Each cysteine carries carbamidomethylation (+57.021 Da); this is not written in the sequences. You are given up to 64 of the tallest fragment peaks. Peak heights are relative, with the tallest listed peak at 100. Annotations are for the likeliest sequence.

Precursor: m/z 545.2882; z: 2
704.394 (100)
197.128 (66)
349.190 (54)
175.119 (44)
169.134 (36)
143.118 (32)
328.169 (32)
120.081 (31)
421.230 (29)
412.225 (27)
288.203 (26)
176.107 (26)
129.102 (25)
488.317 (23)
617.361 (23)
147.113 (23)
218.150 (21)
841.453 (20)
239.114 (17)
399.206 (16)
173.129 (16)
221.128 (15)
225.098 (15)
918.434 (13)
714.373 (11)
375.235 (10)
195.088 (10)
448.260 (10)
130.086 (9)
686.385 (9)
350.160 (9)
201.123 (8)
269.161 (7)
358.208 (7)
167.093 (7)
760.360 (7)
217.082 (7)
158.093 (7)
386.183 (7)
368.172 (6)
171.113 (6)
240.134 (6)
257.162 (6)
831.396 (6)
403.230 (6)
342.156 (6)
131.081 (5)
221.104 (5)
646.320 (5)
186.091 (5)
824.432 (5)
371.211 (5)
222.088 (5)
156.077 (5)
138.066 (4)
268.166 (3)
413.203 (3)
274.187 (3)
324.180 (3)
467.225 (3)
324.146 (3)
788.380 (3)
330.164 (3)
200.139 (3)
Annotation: immonium F (120.081) | y1-17 (158.093) | y1 (175.119) | a2 (221.128) | y2-17 (257.162) | y2 (274.187) | int SEI (330.164) | y3-17 (358.208) | b3-18 (368.172) | y3 (375.235) | b3 (386.183) | y7-18^2 (412.225) | y7^2 (421.230) | int HSEI (467.225) | y4 (488.317) | y5 (617.361) | y6-18 (686.385) | y6 (704.394) | y7-17 (824.432) | y7 (841.453)
Assignment: FTHSEITVR
Conf.: confident
Not ruled out: none found
PTMs: none; Theoretical neutral mass: 1088.5615 Da; Mass error: +0.4 ppm; Bonds covered: 7 of 8; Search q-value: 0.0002; Observed mass: 1088.562 Da; Residues the ladder does not order: F1-T2

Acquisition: Source species: Treponema denticola ATCC 35405. Conditions of this sample: strain: ATCC 35405. Proteolytic enzyme: trypsin. MS/MS acquired on Q Exactive.